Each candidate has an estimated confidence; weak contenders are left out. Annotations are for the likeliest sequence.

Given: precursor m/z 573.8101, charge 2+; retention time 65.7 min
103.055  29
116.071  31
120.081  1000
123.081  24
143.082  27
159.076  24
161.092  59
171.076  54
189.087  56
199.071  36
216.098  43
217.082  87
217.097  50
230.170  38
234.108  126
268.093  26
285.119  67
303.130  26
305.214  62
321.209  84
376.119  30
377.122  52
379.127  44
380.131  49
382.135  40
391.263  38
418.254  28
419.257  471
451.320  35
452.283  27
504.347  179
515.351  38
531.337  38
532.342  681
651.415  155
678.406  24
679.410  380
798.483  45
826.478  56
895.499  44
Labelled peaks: 234.108: y2, 419.257: b1, 532.342: b2, 679.410: b3, 826.478: b4, 216.098: y2-H2O, 217.082: y2-NH3, 303.130: y3-H2O, 895.499: b5-H2O, 391.263: a1, 504.347: a2, 651.415: a3, 798.483: a4, 161.092: internal ST-CO, 171.076: internal ST-H2O, 189.087: internal ST, 120.081: immonium F, 305.214: whole tag
Peptide: (+304.21)-NLFFSTN, probability 95%
Mods: a TMTpro tag on the N-terminus
Calculated mass: 1145.6042 Da
Precursor error: +1.3 ppm
Intensity explained: 81%
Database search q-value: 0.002
Protein match: UDP-glucose 6-dehydrogenase (UGDH, O60701)
Position in protein: 68-74
Protein's organism: Homo sapiens
Cleavage: one end was not made by the enzyme
Order taken from the database: T6-N7

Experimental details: The sample originates from Homo sapiens. Conditions of this sample: strain: PC3; fraction: 17. Proteins were proteolysed with trypsin. Tandem mass spectra were obtained on Q Exactive by means of HCD fragmentation.